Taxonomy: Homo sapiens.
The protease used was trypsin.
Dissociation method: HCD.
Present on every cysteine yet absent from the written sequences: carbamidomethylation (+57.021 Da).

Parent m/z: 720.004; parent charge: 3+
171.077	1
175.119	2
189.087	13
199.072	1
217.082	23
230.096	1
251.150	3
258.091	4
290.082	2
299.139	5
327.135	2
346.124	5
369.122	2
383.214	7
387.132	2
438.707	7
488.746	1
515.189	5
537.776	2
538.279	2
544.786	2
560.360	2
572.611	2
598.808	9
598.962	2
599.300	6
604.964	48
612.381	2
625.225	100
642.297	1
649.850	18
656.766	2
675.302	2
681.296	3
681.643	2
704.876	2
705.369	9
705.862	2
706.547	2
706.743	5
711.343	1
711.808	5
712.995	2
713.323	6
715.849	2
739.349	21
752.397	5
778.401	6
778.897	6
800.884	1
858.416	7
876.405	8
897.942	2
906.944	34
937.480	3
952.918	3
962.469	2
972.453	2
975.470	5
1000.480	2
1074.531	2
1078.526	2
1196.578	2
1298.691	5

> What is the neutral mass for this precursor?
Evaluating 3 × (m/z − 1.00728) gives 2156.990 Da.

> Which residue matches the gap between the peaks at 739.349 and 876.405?
Gap 137.056: histidine (H), residue mass 137.059.

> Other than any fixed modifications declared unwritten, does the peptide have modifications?
No reportable modification.

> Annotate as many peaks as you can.
y1 +R 175.119; y3 +HA 383.214; y6 +SGD 642.297; y7 +P 739.349; y8 +H 876.405; y8²⁺ 438.707; y9 +V 975.470; y10²⁺ +L 544.786; y12 +PL 1298.691; y12²⁺ 649.850; y14²⁺ +EQ 778.401; y15²⁺ +C 858.416; y16²⁺ +P 906.944; y16³⁺ 604.964; b2 +SE 217.082; b3 +E 346.124; y13-H2O²⁺ 704.876; y13-NH3²⁺ 705.369; y16-H2O²⁺ 897.942; y17-H2O²⁺ 962.469; b2-H2O 199.072; a2 189.087; PC-CO internal 230.096; PC internal 258.091; CE internal 290.082; EPC-H2O internal 369.122; EPC internal 387.132; PCEQ internal 515.189; y14²⁺ M+1 778.897

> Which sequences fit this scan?
SEEPCEQPLLVHPSGDHAR
Match probability: 99%
Alternatives: none close